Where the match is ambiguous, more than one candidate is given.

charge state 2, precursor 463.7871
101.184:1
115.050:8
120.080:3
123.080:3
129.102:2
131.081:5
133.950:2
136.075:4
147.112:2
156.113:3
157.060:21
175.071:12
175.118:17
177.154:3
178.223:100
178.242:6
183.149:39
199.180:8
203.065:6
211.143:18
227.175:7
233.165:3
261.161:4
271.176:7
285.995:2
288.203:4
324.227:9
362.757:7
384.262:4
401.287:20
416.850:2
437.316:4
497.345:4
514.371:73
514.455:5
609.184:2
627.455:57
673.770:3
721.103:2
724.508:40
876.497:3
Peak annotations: 175.118: y1 +R | 288.203: y2 +I | 401.287: y3 +L | 514.371: y4 +L | 627.455: y5 +L | 724.508: y6 +P | 362.757: y6^2 | 203.065: b2 +SD | 271.176: y2-NH3 | 384.262: y3-NH3 | 497.345: y4-NH3 | 175.071: a2 | 183.149: internal-PL-CO | 199.180: internal-LL-CO | 211.143: internal-PL | 227.175: internal-LL | 324.227: internal-PLL
ID: SDPLLLIR
Estimated confidence: firm
Elemental formula: C42H75N11O12
Calculated monoisotopic mass: 925.5597 Da
Explained intensity: 63%
Backbone bonds with an ion: 6 of 7
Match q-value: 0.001
Order taken from the database: S1-D2

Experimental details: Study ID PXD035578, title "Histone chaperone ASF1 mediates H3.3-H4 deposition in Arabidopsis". The sample analysed here came from Arabidopsis thaliana. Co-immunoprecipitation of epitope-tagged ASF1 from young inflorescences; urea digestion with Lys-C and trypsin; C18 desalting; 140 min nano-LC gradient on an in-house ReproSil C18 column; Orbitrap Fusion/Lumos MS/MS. Sample details: strain: Col-0; method: IP-MS, 140 min gradient, Orbitrap. Digestion: trypsin. MS/MS fragmentation: HCD.